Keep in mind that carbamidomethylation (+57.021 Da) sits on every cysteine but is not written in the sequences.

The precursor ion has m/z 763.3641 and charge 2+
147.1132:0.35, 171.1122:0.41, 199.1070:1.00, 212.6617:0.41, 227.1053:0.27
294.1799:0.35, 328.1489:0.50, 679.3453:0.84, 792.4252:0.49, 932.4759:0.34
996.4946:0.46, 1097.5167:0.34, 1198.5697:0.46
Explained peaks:
- 147.1132: y1
- 294.1799: y2
- 679.3453: y6
- 792.4252: y7
- 996.4946: y9
- 1097.5167: y10
- 1198.5697: y11
- 199.1070: b2
- 328.1489: b3
- 932.4759: y9-CH4SO
- 171.1122: a2
Shortlist:
  TPETTGM[+15.9949]IGAEQFK (99%)
Molecular formula: C65H104N16O24S | Calculated mass: 1524.7130 Da | Precursor error: +0.4 ppm | Share of listed intensity explained: 89% | Bonds covered: 8 of 13 | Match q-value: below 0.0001 | Precursor neutral mass: 1524.714 Da | Order not shown by the fragments: T1-P2, G6-M7, G9-Q12

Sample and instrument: Sample organism: Microbacterium sp. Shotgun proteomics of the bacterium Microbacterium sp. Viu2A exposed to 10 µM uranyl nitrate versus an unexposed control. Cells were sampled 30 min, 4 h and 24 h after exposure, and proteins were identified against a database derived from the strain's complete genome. Sample details: strain: Viu2A. Protease: trypsin. Instrument = Q Exactive HF.